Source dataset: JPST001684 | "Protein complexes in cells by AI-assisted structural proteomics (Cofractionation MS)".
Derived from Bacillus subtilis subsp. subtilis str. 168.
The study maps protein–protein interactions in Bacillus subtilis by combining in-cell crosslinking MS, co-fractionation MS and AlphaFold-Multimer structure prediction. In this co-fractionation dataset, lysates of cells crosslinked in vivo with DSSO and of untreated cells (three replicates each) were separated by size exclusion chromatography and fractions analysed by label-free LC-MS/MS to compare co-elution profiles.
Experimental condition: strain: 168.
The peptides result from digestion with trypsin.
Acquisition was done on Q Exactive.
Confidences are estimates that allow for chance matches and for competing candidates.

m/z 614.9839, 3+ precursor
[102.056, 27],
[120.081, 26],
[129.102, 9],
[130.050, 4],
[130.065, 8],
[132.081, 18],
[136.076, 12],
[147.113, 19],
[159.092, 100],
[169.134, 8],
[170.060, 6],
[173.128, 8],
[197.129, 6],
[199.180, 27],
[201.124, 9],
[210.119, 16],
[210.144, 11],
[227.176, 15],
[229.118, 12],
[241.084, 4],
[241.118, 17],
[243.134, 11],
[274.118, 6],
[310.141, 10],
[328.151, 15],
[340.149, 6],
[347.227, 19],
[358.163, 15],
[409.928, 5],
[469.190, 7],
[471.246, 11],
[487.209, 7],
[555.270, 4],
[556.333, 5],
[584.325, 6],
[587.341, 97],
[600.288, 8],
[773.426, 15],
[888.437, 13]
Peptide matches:
* LLEDLEELDWPE(+14.02)SIK: strong, 85%
* other: very weak, 15%
Modifications: methylation on E12
Elemental formula: C84H131N17O29
Calculated mass: 1841.9299 Da
Intensity explained: 75%
Cleavages seen: 8 of 14
Protein's organism: Bacillus subtilis
Residues whose order the peaks leave open: E3-D4, E6-L8, P11-E12, S13-I14
What each peak is:
[102.056, 27] immonium E,
[120.081, 26] ?,
[129.102, 9] y1-H2O,
[130.050, 4] ?,
[130.065, 8] ?,
[132.081, 18] ?,
[136.076, 12] ?,
[147.113, 19] y1,
[159.092, 100] immonium W,
[169.134, 8] ?,
[170.060, 6] ?,
[173.128, 8] int(SI-CO),
[197.129, 6] ?,
[199.180, 27] a2,
[201.124, 9] int(SI),
[210.119, 16] ?,
[210.144, 11] ?,
[227.176, 15] b2,
[229.118, 12] int(DL),
[241.084, 4] ?,
[241.118, 17] int(PE(+14.02)),
[243.134, 11] int(LE),
[274.118, 6] ?,
[310.141, 10] int(PE(+14.02)S-H2O),
[328.151, 15] int(PE(+14.02)S),
[340.149, 6] int(LED-H2O),
[347.227, 19] y3,
[358.163, 15] int(LED),
[409.928, 5] ?,
[469.190, 7] ?,
[471.246, 11] b4,
[487.209, 7] ?,
[555.270, 4] ?,
[556.333, 5] a5,
[584.325, 6] b5,
[587.341, 97] y5,
[600.288, 8] ?,
[773.426, 15] y6,
[888.437, 13] y7